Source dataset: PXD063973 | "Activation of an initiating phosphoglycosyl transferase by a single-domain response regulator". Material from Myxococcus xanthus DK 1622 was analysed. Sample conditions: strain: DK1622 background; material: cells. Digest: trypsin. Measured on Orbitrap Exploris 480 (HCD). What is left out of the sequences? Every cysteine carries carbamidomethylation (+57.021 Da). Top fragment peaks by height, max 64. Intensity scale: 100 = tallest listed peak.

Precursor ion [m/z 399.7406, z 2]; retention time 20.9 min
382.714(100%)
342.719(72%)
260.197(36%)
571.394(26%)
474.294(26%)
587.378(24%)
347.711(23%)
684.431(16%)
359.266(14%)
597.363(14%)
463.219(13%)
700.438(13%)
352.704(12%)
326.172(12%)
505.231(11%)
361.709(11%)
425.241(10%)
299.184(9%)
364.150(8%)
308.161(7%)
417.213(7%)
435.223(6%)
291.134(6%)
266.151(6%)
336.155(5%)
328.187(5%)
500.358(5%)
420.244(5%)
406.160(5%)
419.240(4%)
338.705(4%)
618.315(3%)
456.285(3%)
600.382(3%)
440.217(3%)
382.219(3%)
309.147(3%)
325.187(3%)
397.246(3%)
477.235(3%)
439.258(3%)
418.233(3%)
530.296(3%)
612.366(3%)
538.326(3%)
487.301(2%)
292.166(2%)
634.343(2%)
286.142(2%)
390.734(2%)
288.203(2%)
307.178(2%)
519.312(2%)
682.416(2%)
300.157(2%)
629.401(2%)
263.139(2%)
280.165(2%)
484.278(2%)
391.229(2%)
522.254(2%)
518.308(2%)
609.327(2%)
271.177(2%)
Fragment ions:
260.197	y2+ +LK
359.266	y3+ +V
474.294	y4+ +D
587.378	y5+ +I
684.431	y6+ +P
342.719	y6++
325.187	b3+ +NPI
440.217	b4+ +D
456.285	y4-H2O+
307.178	b3-H2O+
308.161	b3-NH3+
522.254	b5-NH3+
390.734	precursor-H2O++
391.229	precursor-NH3++
326.172	internal-PID
328.187	internal-IDV
425.241	internal-PIDV
538.326	internal-PIDVL
Top hit: NPIDVLK (0.99)
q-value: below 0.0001
Organism: Myxococcus xanthus
Order not shown by the fragments: L6-K7